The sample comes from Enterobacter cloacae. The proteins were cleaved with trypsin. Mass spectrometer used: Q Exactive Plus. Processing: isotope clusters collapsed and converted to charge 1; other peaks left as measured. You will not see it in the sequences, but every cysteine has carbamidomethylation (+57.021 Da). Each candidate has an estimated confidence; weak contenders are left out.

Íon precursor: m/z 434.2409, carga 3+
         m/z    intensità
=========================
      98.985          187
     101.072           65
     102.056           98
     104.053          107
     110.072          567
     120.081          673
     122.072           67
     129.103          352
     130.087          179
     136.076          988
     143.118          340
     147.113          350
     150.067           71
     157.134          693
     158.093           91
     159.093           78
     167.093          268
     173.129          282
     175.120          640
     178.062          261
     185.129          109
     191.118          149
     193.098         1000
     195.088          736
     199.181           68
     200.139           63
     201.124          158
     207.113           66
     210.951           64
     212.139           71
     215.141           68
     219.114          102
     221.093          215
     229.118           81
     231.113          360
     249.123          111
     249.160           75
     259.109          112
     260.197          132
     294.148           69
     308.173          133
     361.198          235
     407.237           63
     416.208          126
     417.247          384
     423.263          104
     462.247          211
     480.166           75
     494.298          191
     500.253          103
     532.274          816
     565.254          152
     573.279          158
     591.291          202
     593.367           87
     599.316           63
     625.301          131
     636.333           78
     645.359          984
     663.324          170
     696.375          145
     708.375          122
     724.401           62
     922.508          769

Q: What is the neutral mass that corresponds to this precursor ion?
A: The neutral mass is 1299.701 Da, from (m/z − 1.00728) × 3.

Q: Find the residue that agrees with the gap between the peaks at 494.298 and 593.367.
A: A residue mass of 99.068, that of valine (V), matches the observed gap of 99.069.

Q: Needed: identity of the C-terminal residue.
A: K, lysine.

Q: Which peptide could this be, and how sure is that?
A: ALGHPTMVAYLK
Certainty: very strong

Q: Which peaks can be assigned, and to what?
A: immonium M = 104.053; immonium H = 110.072; y1-H2O = 129.103; y1-NH3 = 130.087; immonium Y = 136.076; y1 = 147.113; a2 = 157.134; b2 = 185.129; y2 = 260.197; int LGH = 308.173; b4-H2O = 361.198; y3 = 423.263; y4 = 494.298; int PTMVA = 500.253; y5 = 593.367; y6 = 724.401; y8 = 922.508

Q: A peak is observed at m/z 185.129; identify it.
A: m/z 185.129, ion b2, the first 2 residues (AL), charge 1+.

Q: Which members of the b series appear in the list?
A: b2.